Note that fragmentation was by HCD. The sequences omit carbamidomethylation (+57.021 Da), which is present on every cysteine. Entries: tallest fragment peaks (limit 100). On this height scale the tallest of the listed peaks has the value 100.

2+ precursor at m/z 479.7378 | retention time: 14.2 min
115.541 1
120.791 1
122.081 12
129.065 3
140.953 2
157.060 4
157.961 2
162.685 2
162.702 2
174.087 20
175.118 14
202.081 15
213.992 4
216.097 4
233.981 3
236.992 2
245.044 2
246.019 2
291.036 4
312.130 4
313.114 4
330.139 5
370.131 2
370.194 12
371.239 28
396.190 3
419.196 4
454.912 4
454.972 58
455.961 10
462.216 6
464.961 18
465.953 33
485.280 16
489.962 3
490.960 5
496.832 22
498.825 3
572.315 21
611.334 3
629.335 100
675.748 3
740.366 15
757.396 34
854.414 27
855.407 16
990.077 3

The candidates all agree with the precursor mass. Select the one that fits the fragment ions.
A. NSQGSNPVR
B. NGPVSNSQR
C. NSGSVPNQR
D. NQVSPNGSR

A, peptide NSQGSNPVR.

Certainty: 0.99
Explained peaks: 175.118 [y(1)]; 371.239 [y(3)]; 485.280 [y(4)]; 572.315 [y(5)]; 629.335 [y(6)]; 757.396 [y(7)]; 202.081 [b(2)]; 330.139 [b(3)]; 740.366 [y(7)-NH3]; 370.194 [y(7)-H2O++]; 312.130 [b(3)-H2O]; 313.114 [b(3)-NH3]; 370.131 [b(4)-NH3]; 174.087 [a(2)]; 216.097 [internal SQ]